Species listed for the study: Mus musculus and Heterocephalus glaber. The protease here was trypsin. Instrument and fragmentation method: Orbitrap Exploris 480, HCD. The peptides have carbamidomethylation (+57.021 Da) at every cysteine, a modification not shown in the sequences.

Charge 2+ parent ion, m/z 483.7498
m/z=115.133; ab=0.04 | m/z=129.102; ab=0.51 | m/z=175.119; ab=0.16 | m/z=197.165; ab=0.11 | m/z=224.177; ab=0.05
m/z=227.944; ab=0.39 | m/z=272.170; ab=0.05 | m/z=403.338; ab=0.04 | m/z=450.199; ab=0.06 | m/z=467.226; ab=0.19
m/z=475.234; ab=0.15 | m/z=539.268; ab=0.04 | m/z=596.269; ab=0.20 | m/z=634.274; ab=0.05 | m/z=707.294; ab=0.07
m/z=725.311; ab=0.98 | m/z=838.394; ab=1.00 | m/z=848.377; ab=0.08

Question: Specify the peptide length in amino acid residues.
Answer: Its length is 7 residues.

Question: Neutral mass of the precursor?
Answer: 965.485 Da [(m/z − 1.00728) × 2].

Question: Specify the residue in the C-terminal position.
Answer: Arginine, i.e. R.

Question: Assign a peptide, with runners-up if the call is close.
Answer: KLEEYER 0.99

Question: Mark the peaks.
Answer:
175.119,y(1)
224.177,b(2)-H2O
450.199,y(3)-NH3
467.226,y(3)
475.234,parent-NH3++
596.269,y(4)
707.294,y(5)-H2O
725.311,y(5)
838.394,y(6)

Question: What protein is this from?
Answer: Ras/Rap GTPase-activating protein SynGAP (Syngap1, F6SEU4, Mus musculus), residues 1212 to 1218 (other genes whose proteins hold it: 2).

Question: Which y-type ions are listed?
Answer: y1, y3, y4, y5 and y6.